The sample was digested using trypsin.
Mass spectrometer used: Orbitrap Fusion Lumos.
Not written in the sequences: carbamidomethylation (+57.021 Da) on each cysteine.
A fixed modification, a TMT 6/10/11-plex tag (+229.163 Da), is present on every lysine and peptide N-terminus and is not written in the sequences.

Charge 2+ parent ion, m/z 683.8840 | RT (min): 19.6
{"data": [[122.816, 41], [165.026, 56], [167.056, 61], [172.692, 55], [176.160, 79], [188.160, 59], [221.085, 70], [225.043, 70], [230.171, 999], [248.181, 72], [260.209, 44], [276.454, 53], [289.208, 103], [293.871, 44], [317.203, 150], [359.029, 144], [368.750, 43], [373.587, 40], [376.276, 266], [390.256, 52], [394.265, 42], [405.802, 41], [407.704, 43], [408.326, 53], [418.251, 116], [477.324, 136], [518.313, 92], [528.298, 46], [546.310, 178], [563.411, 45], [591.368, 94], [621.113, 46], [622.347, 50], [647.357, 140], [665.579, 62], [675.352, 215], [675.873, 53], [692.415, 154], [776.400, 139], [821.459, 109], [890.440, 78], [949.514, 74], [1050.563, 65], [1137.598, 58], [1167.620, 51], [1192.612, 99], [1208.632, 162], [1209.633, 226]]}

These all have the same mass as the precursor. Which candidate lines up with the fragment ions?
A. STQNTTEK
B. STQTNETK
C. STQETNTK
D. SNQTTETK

Option C, STQETNTK. Matched b and y ion counts: 7 for A, 10 for B, 13 for C and 5 for D.

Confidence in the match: 99%
Explained peaks: 230.171 [cleaved tag], 376.276 [y1], 675.352 [b4], 546.310 [b3], 692.415 [y4], 317.203 [b1], 647.357 [a4], 776.400 [b5], 477.324 [y2], 418.251 [b2], 821.459 [y5], 289.208 [a1], 591.368 [y3], 518.313 [a3], 890.440 [b6], 949.514 [y6], 1050.563 [y7], 390.256 [a2], 528.298 [b3-H2O]